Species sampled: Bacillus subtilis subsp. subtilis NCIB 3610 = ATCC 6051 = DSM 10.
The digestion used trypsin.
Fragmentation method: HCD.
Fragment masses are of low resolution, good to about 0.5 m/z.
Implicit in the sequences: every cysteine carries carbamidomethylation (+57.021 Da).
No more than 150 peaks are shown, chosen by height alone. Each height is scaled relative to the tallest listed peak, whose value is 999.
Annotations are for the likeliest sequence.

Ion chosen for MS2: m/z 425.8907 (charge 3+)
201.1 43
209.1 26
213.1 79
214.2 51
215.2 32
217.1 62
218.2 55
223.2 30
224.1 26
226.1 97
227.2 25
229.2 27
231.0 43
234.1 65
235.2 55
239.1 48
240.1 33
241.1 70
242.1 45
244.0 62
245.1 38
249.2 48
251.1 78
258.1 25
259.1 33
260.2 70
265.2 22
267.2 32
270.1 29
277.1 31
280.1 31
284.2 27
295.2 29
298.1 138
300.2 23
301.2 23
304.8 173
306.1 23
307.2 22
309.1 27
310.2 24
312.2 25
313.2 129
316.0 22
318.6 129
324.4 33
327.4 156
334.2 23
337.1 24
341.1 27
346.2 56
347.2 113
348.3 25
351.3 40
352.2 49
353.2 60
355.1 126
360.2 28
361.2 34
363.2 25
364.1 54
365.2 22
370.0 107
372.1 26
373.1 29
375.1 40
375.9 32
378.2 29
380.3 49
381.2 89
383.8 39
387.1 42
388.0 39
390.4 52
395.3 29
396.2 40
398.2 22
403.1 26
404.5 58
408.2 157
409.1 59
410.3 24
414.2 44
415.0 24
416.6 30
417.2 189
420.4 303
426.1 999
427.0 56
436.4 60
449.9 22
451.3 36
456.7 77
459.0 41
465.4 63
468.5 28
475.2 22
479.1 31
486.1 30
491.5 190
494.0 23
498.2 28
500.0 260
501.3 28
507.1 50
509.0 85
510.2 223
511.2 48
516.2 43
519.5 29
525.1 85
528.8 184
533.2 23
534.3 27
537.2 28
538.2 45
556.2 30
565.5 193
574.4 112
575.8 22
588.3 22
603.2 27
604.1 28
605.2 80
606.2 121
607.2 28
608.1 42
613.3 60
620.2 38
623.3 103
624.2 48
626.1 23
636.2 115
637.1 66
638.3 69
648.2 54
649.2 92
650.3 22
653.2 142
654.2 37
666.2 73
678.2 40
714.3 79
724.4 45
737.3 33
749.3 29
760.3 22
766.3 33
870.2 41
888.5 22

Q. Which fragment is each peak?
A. y2 at 260.2, y3 at 347.2, y4 at 510.2, y5 at 623.3, y5^2+ at 312.2, y6 at 760.3, y9^2+ at 574.4, b2 at 258.1, b3 at 387.1, b4 at 516.2, b5 at 653.2, b5^2+ at 327.4, b6 at 766.3, b6^2+ at 383.8, b7^2+ at 465.4, b9^2+ at 565.5, y4 M+1 at 511.2, y5 M+1 at 624.2, b5 M+1 at 654.2

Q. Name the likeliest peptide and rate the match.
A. KEEEHLYSIK
Confidence: confident, 99%

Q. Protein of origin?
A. Uncharacterized protein YmaE (ymaE, O31787), residues 58 to 67.

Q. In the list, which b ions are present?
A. b2, b3, b4, b5, b6, b7 and b9.